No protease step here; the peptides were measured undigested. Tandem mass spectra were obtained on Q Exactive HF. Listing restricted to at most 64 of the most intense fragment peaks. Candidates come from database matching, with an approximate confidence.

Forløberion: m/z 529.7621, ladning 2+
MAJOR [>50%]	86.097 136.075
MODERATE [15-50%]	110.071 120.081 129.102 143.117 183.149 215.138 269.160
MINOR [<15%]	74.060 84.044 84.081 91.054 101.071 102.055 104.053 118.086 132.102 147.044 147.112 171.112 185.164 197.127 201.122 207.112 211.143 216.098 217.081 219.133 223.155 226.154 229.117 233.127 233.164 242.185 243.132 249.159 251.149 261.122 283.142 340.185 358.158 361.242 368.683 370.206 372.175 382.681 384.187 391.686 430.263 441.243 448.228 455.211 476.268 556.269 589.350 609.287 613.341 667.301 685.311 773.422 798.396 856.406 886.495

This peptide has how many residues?
9 amino acid residues.

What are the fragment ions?
- y1+, 132.102
- y2+, 269.160
- y3+, 370.206
- y4+, 441.243
- y5+, 556.269
- y6+, 685.311
- y7+, 798.396
- y8++, 448.228
- b2+, 261.122
- y2-H2O+, 251.149
- y6-H2O+, 667.301
- b8-H2O++, 455.211
- a2+, 233.127
- internal-PL-CO, 183.149
- internal-PL, 211.143
- internal-LE-CO, 215.138
- internal-LE, 243.132
- internal-PLE, 340.185
- internal-LED, 358.158
- immonium T, 74.060
- immonium E-H2O, 84.044
- immonium L/I, 86.097
- immonium E, 102.055
- immonium H, 110.071
- immonium Y, 136.075

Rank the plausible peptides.
YPLEDATHI
Assignment confidence: 0.99

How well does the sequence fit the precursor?
Expected m/z 529.7613; deviation +1.5 ppm.

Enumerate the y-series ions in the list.
y1, y2, y3, y4, y5, y6, y7 and y8.